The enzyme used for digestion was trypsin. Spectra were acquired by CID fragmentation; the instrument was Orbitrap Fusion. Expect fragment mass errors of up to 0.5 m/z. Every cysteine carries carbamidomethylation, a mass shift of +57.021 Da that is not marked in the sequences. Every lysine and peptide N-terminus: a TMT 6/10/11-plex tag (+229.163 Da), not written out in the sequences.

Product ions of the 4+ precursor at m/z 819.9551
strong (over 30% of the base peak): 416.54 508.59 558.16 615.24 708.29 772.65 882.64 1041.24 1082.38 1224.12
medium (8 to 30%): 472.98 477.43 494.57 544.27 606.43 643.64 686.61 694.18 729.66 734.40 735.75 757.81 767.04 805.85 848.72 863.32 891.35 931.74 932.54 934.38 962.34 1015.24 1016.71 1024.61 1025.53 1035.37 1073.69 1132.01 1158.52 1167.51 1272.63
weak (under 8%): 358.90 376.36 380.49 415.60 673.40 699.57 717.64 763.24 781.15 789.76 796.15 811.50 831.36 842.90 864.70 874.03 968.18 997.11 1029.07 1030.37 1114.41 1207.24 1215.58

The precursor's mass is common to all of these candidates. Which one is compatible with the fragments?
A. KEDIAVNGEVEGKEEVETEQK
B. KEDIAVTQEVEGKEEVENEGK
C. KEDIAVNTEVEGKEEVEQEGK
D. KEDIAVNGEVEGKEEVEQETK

Answer: D, KEDIAVNGEVEGKEEVEQETK. Matched b and y ion counts: 34 for A, 16 for B, 20 for C and 38 for D.

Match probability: 0.99
Identified fragments:
376.36,y(1) +K
477.43,y(2) +T
606.43,y(3) +E
734.40,y(4) +Q
863.32,y(5) +E
962.34,y(6) +V
882.64,y(11)²⁺
1025.53,y(14)²⁺ +GEV
1082.38,y(15)²⁺ +N
1132.01,y(16)²⁺ +V
1167.51,y(17)²⁺ +A
1224.12,y(18)²⁺ +I
831.36,b(3) +KED
416.54,b(3)²⁺
472.98,b(4)²⁺ +I
508.59,b(5)²⁺ +A
558.16,b(6)²⁺ +V
615.24,b(7)²⁺ +N
643.64,b(8)²⁺ +G
708.29,b(9)²⁺ +E
757.81,b(10)²⁺ +V
1029.07,b(13)²⁺ +EGK
686.61,b(13)³⁺
729.66,b(14)³⁺ +E
772.65,b(15)³⁺ +E
805.85,b(16)³⁺ +V
891.35,b(18)³⁺ +EQ
934.38,b(19)³⁺ +E
848.72,b(17)³⁺ or y(19)-H2O³⁺